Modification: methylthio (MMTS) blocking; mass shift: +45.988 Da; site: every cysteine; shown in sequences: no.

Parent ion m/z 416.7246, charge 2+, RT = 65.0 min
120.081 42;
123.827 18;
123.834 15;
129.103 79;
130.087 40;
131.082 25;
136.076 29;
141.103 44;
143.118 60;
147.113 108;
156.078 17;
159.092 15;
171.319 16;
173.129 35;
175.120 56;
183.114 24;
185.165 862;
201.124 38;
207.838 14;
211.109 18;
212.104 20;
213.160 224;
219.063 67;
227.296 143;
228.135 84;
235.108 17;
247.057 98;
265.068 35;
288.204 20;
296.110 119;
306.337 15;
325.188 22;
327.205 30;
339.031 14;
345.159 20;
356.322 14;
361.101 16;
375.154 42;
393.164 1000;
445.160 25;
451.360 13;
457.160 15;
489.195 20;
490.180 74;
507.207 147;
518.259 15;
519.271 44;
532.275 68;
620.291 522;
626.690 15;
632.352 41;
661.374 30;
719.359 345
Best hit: IVLNPCK [very high, 99%]
Modified residues: only the fixed ones | Molecular formula: C36H65N9O9S2 | Precursor error: -0.0 ppm | Intensity explained: 79% | Cleavages seen: 6 of 6 | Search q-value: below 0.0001 | Precursor neutral mass: 831.435 Da | Order taken from the database: none
Interpreted peaks:
129.103	y(1)-H2O+
130.087	y(1)-NH3+
147.113	y(1)+
185.165	a(2)+
212.104	int NP
213.160	b(2)+
219.063	int PC-CO
228.135	int LN
247.057	int PC
296.110	y(2)+
325.188	int LNP
327.205	int VLN
361.101	int NPC
375.154	y(3)-H2O+
393.164	y(3)+
489.195	y(4)-H2O+
490.180	y(4)-NH3+
507.207	y(4)+
620.291	y(5)+
719.359	y(6)+

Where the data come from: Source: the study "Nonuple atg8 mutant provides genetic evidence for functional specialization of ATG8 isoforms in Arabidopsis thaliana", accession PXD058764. Taxon: Arabidopsis thaliana. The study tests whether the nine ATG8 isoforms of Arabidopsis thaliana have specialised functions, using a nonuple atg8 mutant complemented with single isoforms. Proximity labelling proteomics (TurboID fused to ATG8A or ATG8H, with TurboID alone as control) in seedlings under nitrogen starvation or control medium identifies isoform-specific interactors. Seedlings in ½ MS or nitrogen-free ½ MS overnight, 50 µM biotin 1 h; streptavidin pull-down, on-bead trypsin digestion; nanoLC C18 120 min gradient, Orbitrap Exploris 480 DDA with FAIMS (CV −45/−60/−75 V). Sample conditions: strain: Col-0; material: seedlings, 7-day-old; extract: streptavidin pull-down of biotinylated proteins, on-bead trypsin digest. Enzymatic digestion was performed using trypsin. Spectra from Orbitrap Exploris 480, fragmentation method HCD.